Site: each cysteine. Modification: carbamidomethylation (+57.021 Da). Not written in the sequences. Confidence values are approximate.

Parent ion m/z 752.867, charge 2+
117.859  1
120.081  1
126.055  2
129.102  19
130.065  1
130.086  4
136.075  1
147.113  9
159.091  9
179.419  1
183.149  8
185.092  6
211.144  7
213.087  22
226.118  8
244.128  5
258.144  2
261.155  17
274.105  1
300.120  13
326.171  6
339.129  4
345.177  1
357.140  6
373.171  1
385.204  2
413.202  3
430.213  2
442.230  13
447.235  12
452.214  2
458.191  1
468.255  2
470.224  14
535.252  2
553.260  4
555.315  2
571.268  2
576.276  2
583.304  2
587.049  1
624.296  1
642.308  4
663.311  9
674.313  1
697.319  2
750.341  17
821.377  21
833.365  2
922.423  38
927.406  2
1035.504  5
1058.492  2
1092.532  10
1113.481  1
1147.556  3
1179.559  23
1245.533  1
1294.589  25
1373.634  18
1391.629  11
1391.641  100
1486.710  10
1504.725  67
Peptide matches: {"IPDSGLTASSEWNK": "99%"}
PTMs: none; Theoretical neutral mass: 1503.7205 Da; Intensity explained: 88%; Cleavages seen: 13 of 13; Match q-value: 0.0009; Peptide ends: one end was not made by the enzyme; Order not fixed by the main ion series: none
Matched peaks: 129.102 y1-H2O+ | 130.086 y1-NH3+ | 147.113 y1+ | 159.091 imm W | 183.149 a2+ | 185.092 int. PD-CO | 211.144 b2+ | 213.087 int. PD | 244.128 y2-NH3+ | 258.144 int. SGL | 261.155 y2+ | 300.120 int. PDS | 326.171 b3+ | 357.140 int. PDSG | 373.171 int. DSGL | 385.204 a4+ | 413.202 b4+ | 430.213 y3-NH3+ | 442.230 a5+ | 447.235 y3+ | 452.214 b5-H2O+ | 470.224 b5+ | 555.315 a6+ | 571.268 int. PDSGLT | 576.276 y4+ | 583.304 b6+ | 663.311 y5+ | 750.341 y6+ | 821.377 y7+ | 922.423 y8+ | 1035.504 y9+ | 1058.492 b11+ | 1092.532 y10+ | 1179.559 y11+ | 1294.589 y12+ | 1373.634 y13-H2O+ | 1391.641 y13+ | 1504.725 parent+

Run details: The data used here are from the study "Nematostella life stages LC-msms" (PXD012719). Source organism: Nematostella vectensis. The digestion used trypsin. MS used: Q Exactive. The peak lists were processed by MaxQuant, which moves fragments of known charge to their 1+ m/z.